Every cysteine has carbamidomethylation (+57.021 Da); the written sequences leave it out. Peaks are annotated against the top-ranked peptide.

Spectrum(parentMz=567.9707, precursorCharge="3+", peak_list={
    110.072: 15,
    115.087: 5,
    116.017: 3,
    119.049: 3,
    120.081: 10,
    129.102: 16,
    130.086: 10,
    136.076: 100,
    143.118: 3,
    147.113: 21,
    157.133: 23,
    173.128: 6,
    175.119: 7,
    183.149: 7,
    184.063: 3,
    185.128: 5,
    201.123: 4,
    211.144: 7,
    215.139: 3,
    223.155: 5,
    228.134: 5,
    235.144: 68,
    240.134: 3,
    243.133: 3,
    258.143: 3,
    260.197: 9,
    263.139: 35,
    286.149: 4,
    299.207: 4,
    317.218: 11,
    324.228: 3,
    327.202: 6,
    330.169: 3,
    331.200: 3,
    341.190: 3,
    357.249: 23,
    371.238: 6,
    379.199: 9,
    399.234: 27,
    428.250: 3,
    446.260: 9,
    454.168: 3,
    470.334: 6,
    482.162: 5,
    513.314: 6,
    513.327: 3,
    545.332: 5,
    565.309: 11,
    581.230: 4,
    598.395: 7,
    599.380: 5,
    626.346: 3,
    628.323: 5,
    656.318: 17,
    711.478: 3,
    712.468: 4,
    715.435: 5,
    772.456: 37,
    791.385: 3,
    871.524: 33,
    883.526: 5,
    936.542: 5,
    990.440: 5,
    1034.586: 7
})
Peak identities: 147.113 (y1 +K), 260.197 (y2 +L), 357.249 (y3 +P), 470.334 (y4 +L), 599.380 (y5 +E), 712.468 (y6 +L), 883.526 (y8 +GN), 286.149 (b2 +RE), 399.234 (b3 +L), 656.318 (b5 +PC), 990.440 (b8 +YGN), 129.102 (y1-H2O), 130.086 (y1-NH3), 240.134 (b4-NH3++), 371.238 (a3), 628.323 (a5), 324.228 (int(LPL)), 136.076 (Imm-Y)
Best candidate: RELPCYGNLELPLK
Probability correct: 0.99
Other possibilities: -
Modified residues: only the fixed ones
Molecular formula: C76H124N20O22S
Mass error: -1.0 ppm
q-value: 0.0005

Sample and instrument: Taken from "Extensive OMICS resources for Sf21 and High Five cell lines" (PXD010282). Organisms in this study: Spodoptera frugiperda and Trichoplusia ni. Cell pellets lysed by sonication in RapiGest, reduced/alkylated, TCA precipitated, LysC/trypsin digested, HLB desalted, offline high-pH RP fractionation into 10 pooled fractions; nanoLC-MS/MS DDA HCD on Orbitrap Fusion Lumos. Experimental condition: strain: Sf21; material: cells; extract: tryptic peptides, high pH reversed-phase prefractionated; method: MaxQuant Andromeda peak list, HCD FTMS. Digestion protease: trypsin. Charge deconvolution was applied to those fragments whose charge was readable.